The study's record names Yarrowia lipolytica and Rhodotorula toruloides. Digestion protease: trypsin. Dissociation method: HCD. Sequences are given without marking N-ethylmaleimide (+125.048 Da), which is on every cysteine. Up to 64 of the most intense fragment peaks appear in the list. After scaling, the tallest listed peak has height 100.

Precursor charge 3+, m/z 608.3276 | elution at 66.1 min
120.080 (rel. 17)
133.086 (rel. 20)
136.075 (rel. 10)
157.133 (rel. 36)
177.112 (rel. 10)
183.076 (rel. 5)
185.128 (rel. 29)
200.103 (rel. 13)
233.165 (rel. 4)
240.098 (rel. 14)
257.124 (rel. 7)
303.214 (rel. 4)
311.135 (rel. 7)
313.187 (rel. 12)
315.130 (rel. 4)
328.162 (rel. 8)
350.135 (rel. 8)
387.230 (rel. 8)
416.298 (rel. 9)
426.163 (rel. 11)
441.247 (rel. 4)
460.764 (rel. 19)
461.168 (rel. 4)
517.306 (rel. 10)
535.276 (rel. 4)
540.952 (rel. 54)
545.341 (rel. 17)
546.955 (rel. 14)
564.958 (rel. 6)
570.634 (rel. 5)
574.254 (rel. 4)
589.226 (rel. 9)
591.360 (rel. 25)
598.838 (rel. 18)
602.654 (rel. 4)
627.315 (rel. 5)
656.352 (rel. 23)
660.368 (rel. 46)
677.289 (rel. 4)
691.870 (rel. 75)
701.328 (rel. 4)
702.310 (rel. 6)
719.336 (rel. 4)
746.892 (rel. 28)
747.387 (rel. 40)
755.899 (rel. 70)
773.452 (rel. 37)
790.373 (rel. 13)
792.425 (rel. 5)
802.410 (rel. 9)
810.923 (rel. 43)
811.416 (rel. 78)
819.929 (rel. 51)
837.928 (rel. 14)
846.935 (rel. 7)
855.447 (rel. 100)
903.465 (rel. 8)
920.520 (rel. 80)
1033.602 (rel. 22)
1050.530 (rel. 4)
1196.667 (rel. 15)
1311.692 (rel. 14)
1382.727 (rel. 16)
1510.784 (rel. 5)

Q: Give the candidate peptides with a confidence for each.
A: IAQQADYIFIDEIRK
Confidence in the match: 99%

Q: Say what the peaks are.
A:
303.214,y2
416.298,y3
545.341,y4
660.368,y5
773.452,y6
387.230,y6²⁺
920.520,y7
460.764,y7²⁺
1033.602,y8
517.306,y8²⁺
1196.667,y9
598.838,y9²⁺
1311.692,y10
656.352,y10²⁺
1382.727,y11
691.870,y11²⁺
1510.784,y12
755.899,y12²⁺
819.929,y13²⁺
546.955,y13³⁺
855.447,y14²⁺
570.634,y14³⁺
185.128,b2
313.187,b3
441.247,b4
627.315,b6
790.373,b7
903.465,b8
1050.530,b9
746.892,y12-H2O²⁺
747.387,y12-NH3²⁺
810.923,y13-H2O²⁺
811.416,y13-NH3²⁺
846.935,y14-NH3²⁺
157.133,a2
602.654,parent-NH3³⁺
200.103,int AQ
257.124,int QQ
315.130,int QAD
328.162,int AQQ
350.135,int ADY
120.080,imm. F
136.075,imm. Y